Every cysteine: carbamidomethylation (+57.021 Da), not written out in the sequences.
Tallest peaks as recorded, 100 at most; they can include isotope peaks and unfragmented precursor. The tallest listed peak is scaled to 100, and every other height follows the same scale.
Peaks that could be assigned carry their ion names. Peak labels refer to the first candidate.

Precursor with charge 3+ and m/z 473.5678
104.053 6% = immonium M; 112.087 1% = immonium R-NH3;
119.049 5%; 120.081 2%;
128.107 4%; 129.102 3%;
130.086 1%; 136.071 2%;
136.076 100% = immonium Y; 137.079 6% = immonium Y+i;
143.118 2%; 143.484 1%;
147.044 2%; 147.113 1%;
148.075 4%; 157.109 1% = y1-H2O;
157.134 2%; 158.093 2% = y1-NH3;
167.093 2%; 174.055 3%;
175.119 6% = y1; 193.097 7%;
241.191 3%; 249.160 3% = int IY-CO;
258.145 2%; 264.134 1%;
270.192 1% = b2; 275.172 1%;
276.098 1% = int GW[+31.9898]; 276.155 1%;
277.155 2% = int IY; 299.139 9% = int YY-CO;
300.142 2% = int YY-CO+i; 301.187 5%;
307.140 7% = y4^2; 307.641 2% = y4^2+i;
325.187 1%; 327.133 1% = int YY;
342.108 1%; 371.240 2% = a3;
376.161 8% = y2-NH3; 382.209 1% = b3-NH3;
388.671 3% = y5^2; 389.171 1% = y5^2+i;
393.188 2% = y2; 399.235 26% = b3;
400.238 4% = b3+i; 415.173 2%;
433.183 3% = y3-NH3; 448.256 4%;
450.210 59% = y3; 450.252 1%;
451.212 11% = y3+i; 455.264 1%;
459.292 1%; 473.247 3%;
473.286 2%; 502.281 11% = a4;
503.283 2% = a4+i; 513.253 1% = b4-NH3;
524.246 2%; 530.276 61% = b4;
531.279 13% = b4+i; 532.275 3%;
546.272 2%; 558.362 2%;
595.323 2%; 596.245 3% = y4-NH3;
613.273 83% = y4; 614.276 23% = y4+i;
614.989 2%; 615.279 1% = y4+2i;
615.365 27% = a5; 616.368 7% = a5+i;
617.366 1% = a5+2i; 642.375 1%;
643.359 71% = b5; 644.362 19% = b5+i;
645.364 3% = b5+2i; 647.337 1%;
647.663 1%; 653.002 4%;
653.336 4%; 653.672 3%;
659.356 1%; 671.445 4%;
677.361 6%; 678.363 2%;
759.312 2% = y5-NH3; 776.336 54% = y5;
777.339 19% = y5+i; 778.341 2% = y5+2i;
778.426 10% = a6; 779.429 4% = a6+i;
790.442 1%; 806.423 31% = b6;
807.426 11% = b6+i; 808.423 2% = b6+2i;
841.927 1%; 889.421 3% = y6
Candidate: RLEMIYYGW[+31.9898]R
Match probability: 90%
Monoisotopic mass: 1417.6813 Da
Share of listed intensity explained: 87%
Backbone bonds with an ion: 8 of 9
Organism: Caenorhabditis elegans
Measured neutral mass: 1417.682 Da
Residues whose order the peaks leave open: R1-L2

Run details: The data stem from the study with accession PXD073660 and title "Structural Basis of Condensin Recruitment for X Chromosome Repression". organism=Caenorhabditis elegans. Experimental condition: treatment: BS3 cross-linking; dose: 0.5 mM BS3; extract: in-gel trypsin digest of cross-linked bands. enzyme=trypsin. Instrument: Orbitrap Ascend.